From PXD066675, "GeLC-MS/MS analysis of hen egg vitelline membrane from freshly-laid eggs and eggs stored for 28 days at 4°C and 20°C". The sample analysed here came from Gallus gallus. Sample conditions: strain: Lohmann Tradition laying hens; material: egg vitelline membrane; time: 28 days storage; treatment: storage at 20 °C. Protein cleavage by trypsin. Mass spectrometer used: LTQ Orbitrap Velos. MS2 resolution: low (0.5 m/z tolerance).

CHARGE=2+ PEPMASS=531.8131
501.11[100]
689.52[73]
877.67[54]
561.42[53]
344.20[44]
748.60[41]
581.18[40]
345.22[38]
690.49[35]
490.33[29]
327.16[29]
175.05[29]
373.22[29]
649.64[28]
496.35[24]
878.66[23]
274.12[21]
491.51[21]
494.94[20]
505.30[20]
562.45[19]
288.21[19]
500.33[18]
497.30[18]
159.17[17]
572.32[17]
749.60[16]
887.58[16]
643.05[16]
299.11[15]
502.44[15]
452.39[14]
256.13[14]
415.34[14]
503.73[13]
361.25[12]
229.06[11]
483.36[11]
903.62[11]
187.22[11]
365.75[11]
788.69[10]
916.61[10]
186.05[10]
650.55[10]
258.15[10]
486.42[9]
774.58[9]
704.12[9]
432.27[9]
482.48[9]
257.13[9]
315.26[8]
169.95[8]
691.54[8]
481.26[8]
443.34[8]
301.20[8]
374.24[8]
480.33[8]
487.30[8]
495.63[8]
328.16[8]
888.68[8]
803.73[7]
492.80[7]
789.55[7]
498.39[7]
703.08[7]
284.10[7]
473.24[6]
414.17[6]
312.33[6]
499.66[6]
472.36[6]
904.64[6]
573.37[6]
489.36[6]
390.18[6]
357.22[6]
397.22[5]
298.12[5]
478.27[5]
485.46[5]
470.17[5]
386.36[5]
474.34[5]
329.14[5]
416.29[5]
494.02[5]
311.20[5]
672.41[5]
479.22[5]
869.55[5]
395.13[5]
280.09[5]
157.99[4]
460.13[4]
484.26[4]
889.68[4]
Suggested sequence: K(cam)EVFELLK [0.65] or (cam)-KEVFELLK [0.25]
The peaks do not settle the modification site.
What each peak is (best match): 315.26 is b2+, 386.36 is a3+, 485.46 is y4-NH3+, 502.44 is y4+, 561.42 is b4+, 562.45 is b4+ iso1, 649.64 is y5+, 650.55 is y5+ iso1, 672.41 is b5-H2O+, 748.60 is y6+, 749.60 is y6+ iso1, 877.67 is y7+, 878.66 is y7+ iso1, 916.61 is b7+